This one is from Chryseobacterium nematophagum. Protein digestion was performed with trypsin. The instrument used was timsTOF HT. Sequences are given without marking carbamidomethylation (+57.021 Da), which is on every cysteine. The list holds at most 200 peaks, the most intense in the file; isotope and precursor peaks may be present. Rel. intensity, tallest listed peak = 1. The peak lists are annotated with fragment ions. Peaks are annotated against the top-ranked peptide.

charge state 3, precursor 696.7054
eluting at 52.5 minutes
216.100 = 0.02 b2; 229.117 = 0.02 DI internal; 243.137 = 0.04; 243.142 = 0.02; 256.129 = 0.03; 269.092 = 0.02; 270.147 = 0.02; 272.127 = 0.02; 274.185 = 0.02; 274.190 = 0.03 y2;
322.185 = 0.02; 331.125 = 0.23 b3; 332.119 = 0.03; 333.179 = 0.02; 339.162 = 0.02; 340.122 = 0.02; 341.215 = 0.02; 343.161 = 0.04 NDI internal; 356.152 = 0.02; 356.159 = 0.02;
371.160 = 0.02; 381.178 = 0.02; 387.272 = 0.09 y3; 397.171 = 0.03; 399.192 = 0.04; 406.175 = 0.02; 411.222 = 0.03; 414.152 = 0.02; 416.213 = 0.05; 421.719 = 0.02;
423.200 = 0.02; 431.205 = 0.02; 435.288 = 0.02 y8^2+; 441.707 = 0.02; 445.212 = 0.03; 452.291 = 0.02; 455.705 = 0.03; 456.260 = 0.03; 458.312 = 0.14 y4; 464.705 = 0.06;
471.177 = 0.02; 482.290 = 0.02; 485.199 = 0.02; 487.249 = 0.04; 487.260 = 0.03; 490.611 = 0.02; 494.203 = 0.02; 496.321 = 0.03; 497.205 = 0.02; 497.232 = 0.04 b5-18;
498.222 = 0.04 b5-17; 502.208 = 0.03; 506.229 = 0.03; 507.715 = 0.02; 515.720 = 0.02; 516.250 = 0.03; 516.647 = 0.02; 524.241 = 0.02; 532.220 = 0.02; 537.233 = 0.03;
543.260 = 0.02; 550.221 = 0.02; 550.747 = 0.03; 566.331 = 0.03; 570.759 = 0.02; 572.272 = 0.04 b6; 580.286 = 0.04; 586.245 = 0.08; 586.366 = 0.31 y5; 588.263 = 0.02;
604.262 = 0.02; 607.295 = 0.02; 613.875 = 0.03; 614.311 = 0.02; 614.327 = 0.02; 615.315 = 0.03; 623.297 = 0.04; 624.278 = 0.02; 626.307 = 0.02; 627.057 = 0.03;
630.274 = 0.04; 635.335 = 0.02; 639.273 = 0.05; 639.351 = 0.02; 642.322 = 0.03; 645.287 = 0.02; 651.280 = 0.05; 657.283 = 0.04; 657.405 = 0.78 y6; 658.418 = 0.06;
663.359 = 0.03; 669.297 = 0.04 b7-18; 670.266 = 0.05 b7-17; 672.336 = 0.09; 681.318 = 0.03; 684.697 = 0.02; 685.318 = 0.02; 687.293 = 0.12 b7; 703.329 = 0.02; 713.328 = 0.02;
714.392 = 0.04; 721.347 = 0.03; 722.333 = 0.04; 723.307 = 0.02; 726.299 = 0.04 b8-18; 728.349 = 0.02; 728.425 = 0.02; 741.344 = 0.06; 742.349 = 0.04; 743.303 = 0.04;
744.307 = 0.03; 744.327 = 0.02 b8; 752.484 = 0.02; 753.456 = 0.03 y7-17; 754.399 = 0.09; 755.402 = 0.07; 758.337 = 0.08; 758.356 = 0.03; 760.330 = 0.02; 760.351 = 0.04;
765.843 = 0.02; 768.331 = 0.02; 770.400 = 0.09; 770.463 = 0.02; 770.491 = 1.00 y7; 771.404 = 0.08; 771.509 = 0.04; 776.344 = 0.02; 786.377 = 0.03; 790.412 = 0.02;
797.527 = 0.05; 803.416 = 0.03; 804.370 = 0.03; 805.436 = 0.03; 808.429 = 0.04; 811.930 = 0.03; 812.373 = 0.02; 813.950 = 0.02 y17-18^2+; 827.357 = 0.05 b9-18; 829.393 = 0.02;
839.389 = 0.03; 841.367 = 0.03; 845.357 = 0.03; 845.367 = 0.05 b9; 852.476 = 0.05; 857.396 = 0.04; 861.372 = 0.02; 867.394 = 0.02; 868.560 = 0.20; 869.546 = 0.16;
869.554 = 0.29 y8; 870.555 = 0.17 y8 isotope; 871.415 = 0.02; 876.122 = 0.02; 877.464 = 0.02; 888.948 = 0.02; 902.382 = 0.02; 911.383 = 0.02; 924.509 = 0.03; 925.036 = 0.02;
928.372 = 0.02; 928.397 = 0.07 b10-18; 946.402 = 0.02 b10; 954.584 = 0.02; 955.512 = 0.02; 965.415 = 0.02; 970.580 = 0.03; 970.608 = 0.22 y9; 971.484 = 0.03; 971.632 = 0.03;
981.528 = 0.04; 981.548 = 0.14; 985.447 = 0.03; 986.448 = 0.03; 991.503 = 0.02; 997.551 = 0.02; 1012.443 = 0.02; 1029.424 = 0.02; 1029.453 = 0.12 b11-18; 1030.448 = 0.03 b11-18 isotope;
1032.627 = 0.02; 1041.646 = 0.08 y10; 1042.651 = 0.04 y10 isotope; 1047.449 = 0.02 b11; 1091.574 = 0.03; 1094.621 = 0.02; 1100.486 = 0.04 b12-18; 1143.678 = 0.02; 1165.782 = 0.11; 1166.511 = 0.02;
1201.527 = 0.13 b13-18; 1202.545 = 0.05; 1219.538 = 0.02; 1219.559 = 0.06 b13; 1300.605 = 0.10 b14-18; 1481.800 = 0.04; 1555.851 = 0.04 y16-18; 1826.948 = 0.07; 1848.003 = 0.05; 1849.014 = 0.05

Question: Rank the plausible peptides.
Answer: TNDIAGDGTTTATVLAQAIVR
Certainty: 99%
Alternatives: none

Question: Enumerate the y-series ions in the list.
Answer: y2, y3, y4, y5, y6, y7, y8, y9 and y10.

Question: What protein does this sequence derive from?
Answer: Chaperonin GroEL (groL, A0A3M7TK91), residues 80 to 100.

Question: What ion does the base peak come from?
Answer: Peak at m/z 770.491, assigned y7: the last 7 residues (LAQAIVR), charge 1+.

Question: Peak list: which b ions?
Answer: b2, b3, b6, b7, b8, b9, b10, b11 and b13.